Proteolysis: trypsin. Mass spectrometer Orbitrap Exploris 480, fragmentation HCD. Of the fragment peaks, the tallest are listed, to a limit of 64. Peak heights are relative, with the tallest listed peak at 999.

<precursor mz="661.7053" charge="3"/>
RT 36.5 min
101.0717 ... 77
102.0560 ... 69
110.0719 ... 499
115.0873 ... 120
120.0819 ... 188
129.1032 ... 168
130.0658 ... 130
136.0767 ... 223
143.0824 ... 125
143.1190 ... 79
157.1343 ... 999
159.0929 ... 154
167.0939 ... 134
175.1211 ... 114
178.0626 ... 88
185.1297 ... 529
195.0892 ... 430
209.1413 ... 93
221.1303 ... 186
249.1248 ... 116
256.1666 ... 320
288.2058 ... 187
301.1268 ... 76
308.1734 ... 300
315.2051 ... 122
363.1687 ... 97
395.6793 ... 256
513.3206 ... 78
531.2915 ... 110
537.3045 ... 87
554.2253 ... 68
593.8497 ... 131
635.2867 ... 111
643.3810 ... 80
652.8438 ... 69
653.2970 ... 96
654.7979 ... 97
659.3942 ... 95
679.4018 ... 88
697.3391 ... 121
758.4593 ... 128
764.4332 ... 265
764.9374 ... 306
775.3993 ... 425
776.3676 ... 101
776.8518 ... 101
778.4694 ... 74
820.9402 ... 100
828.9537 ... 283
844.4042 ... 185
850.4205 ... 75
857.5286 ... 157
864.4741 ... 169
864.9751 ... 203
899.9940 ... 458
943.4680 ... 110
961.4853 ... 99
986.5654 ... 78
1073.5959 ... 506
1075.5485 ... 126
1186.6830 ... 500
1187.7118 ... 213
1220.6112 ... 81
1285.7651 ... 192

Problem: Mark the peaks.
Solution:
y1: 175.1211
y2: 288.2058
y4: 531.2915
y5: 659.3942
y6: 758.4593
y7: 857.5286
y8: 986.5654
y9: 1073.5959
y9 2+: 537.3045
y10: 1186.6830
y10 2+: 593.8497
y11: 1285.7651
y11 2+: 643.3810
y14 2+: 764.4332
y15 2+: 828.9537
y16 2+: 864.4741
y17 2+: 899.9940
b2: 185.1297
b3: 256.1666
a2: 157.1343
internal AA-CO: 115.0873
internal AA: 143.0824
imm E: 102.0560
y14 2+ isotope: 764.9374
y16 2+ isotope: 864.9751

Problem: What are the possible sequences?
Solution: AIAAEGNAVISEVVKNELR, secure
Likely also present: TFNWPTFDPAK, 2+, precursor 662.33. Ions: b2 249.1248, y3 315.2051, b3 363.1687, y7 775.3993, y8 961.4853